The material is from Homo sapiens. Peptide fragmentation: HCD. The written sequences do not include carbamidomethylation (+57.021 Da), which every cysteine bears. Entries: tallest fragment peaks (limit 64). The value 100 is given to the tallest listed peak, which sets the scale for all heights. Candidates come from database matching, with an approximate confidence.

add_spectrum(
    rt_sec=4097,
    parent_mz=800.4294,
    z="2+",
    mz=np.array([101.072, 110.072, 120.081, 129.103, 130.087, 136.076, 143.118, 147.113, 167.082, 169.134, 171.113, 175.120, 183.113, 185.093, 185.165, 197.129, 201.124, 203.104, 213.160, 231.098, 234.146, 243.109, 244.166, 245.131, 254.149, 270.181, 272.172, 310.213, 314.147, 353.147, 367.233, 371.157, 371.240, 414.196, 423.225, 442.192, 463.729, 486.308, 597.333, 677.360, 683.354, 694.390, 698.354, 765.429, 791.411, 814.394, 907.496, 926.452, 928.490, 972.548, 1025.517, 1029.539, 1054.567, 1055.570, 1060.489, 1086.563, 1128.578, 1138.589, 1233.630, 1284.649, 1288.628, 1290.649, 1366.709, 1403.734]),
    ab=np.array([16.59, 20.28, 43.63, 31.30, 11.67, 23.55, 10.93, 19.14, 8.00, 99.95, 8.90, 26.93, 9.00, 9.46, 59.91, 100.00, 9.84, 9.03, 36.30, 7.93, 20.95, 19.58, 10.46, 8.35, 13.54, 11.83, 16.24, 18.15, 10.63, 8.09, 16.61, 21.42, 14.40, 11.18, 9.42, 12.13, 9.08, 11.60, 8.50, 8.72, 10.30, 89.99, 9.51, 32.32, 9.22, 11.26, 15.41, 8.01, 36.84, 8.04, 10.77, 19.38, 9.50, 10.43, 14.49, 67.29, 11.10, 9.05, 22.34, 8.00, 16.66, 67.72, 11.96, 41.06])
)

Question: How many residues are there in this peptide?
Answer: Its length is 15 residues.

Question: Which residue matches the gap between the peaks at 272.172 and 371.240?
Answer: Spacing 99.068 -> valine (V), residue mass 99.068.

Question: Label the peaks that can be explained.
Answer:
120.081	imm(F)
136.076	imm(Y)
143.118	int. LG-CO
169.134	a2
171.113	int. LG
175.120	y1
185.165	int. VL-CO
197.129	b2
213.160	int. VL
270.181	int. VLG
272.172	y2
310.213	b3
367.233	b4
371.240	y3
423.225	int. PPEV
597.333	y5
677.360	y6-NH3
694.390	y6
765.429	y7
928.490	y8
1029.539	y9
1086.563	y10
1233.630	y11
1290.649	y12
1403.734	y13

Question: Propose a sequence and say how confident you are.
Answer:
#1 PVLGFGTYAPPEVPR (prob. 99%)

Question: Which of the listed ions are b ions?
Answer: b2, b3 and b4.

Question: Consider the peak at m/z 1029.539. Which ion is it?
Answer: Peak m/z 1029.539 -> y9: the last 9 residues (TYAPPEVPR), charge 1+.

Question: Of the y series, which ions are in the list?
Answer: y1, y2, y3, y5, y6, y7, y8, y9, y10, y11, y12 and y13.